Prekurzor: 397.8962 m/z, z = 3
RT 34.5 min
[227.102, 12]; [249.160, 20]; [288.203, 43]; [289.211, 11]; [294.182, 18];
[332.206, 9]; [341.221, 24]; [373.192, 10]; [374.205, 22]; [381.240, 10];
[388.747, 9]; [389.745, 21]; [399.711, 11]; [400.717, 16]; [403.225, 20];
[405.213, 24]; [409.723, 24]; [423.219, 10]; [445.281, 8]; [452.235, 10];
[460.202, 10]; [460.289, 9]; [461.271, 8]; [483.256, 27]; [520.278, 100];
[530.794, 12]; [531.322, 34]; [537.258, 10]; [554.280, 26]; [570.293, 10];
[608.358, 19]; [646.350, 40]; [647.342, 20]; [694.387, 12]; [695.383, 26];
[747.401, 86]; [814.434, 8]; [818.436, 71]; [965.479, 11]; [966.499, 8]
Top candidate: IIFATDKDLR
ID confidence: 0.99
PTMs: none; Theoretical neutral mass: 1190.6659 Da; Explained intensity: 47%; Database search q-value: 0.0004; Observed mass: 1190.667 Da
Assignments:
[227.102, 12] <?>; [249.160, 20] <?>; [288.203, 43] <y2>; [289.211, 11] <?>; [294.182, 18] <?>;
[332.206, 9] <?>; [341.221, 24] <?>; [373.192, 10] <?>; [374.205, 22] <y6^2>; [381.240, 10] <?>;
[388.747, 9] <?>; [389.745, 21] <?>; [399.711, 11] <?>; [400.717, 16] <y7-H2O^2>; [403.225, 20] <y3>;
[405.213, 24] <?>; [409.723, 24] <y7^2>; [423.219, 10] <?>; [445.281, 8] <b4>; [452.235, 10] <?>;
[460.202, 10] <int(TDKD)>; [460.289, 9] <?>; [461.271, 8] <?>; [483.256, 27] <y8^2>; [520.278, 100] <?>;
[530.794, 12] <y9-H2O^2>; [531.322, 34] <y4>; [537.258, 10] <?>; [554.280, 26] <?>; [570.293, 10] <?>;
[608.358, 19] <?>; [646.350, 40] <y5>; [647.342, 20] <?>; [694.387, 12] <?>; [695.383, 26] <?>;
[747.401, 86] <y6>; [814.434, 8] <?>; [818.436, 71] <y7>; [965.479, 11] <?>; [966.499, 8] <?>

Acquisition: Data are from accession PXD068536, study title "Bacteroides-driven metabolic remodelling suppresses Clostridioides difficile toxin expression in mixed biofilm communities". Biological source: Phocaeicola dorei CL02T00C15. Protease for the digest: trypsin. The instrument used was timsTOF Pro.